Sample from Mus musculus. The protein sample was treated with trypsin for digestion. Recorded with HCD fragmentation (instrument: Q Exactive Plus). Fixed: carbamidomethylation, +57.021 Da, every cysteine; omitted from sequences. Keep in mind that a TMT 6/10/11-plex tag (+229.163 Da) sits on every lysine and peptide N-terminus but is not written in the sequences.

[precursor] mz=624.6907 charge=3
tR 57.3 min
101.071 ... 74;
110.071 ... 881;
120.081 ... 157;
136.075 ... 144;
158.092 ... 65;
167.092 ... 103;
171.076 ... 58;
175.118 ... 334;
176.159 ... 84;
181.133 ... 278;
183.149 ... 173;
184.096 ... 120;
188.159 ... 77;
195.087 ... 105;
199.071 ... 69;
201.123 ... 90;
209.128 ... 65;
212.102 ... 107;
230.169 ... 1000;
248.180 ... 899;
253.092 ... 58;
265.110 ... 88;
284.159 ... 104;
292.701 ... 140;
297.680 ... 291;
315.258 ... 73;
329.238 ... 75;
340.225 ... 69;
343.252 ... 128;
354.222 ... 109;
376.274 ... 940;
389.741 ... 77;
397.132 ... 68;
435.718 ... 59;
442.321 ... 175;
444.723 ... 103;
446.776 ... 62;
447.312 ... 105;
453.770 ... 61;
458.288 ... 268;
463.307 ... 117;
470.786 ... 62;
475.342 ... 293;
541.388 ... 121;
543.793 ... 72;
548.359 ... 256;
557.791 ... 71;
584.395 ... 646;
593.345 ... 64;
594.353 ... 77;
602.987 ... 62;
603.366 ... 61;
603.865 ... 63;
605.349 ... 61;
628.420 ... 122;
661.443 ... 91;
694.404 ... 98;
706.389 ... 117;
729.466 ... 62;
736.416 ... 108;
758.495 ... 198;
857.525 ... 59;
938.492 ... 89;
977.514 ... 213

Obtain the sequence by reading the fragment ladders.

The neutral mass of the precursor (m/z 624.6907, 3+) is 1871.050 Da.

y-ion ladder, read starting at the C-terminus, from H2O plus a proton (19.018):
y1 376.274: +357.256 = K(+229.16)
y2 447.312: +71.038 = A
y3 548.359: +101.047 = T
y4 661.443: +113.084 = L/I
y5 758.495: +97.052 = P
Gap from the last y ion to MH+: 1113.56 = a gap that this step does not resolve

b ions read from the N-terminal end; the starting point is a proton (1.007):
b1 329.238: +328.231 = V with the terminal +229.16
b2 442.321: +113.083 = L/I
b3 605.349: +163.028 = M(+31.99)
b? 977.514: +372.165 = perhaps W + W

Given the precursor mass, the b ion at 977.514 and the y ion at 758.495 break bonds that are 137.06 apart: H

These singly charged ions give only part of the sequence: VLM[Dioxidation](372.165 Da)HPLTAK. L = Leu or Ile.

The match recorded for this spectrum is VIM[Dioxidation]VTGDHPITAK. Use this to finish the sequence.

372.165 = VTGD (calculated 372.164)
The whole peptide comes to 1871.059 Da, against 1871.050 measured.

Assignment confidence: probable, 90%
Fragment ions:
  110.071 imm. H
  230.169 whole tag
  329.238 b1
  376.274 y1
  442.321 b2
  447.312 y2
  548.359 y3
  557.791 b8++
  605.349 b3
  661.443 y4
  758.495 y5
  977.514 b7